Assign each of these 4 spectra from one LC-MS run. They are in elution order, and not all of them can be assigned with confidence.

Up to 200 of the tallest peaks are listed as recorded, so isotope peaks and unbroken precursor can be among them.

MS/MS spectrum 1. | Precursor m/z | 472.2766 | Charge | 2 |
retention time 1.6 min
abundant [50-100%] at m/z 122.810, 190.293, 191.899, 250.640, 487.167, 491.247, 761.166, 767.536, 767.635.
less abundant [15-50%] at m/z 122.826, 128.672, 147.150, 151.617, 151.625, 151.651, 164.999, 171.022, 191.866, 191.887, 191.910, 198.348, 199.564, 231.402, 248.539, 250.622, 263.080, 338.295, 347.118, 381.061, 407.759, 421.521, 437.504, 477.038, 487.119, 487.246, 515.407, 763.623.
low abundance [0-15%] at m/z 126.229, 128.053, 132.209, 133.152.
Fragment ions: -
Interpretation: no peptide assigned

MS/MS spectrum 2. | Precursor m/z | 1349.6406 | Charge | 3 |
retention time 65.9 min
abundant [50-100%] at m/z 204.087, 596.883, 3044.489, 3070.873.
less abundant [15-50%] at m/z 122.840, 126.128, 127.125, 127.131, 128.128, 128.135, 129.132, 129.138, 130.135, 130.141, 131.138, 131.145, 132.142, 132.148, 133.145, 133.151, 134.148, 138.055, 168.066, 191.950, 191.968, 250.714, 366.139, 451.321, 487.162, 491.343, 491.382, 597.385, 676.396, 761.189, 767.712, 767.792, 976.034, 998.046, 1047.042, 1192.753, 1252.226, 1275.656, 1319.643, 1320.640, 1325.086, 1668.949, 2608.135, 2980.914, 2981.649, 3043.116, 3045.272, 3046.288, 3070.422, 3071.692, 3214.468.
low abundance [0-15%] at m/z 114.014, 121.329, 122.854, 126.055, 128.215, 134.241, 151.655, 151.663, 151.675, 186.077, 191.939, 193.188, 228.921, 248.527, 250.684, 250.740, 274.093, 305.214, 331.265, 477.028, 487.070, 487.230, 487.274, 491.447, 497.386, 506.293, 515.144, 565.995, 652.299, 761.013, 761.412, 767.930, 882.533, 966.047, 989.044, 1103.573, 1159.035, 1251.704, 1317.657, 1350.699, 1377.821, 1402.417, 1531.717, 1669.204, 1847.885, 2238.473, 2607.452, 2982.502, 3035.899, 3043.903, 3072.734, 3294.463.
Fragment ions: -
Interpretation: none found

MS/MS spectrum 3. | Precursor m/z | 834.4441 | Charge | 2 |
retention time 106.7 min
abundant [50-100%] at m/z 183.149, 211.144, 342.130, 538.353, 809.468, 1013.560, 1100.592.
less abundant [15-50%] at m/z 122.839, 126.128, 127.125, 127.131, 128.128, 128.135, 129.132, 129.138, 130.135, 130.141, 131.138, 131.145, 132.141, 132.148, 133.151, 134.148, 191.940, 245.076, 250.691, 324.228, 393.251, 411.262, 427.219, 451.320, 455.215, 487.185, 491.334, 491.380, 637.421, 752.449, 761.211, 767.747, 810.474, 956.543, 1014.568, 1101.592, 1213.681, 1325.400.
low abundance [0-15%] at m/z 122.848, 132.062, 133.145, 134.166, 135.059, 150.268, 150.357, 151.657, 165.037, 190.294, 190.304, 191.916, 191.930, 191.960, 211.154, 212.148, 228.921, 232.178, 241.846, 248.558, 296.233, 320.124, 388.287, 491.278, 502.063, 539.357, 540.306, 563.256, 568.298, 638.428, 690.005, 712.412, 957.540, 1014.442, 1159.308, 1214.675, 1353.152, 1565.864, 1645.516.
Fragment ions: -
Interpretation: unidentified

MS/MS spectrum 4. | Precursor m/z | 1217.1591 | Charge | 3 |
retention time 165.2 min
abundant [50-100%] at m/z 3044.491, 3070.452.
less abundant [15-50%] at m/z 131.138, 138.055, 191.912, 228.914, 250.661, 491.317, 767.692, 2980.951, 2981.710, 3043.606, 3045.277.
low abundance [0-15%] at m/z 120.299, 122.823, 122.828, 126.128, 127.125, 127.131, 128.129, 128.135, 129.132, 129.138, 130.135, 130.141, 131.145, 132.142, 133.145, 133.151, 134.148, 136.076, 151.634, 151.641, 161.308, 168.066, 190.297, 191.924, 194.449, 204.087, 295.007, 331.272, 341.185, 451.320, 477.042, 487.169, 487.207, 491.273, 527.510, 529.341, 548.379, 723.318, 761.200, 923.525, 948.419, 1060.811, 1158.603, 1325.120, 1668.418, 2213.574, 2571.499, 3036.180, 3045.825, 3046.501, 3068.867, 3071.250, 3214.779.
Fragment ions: -
Interpretation: unassigned

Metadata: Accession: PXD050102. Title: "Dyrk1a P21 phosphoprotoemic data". The sample derives from Mus musculus. Sample details: material: whole brain; time: postnatal day 21; extract: phosphopeptide immunoaffinity enrichment. Proteins were digested with trypsin. Instrument: Orbitrap Fusion (fragmentation by HCD).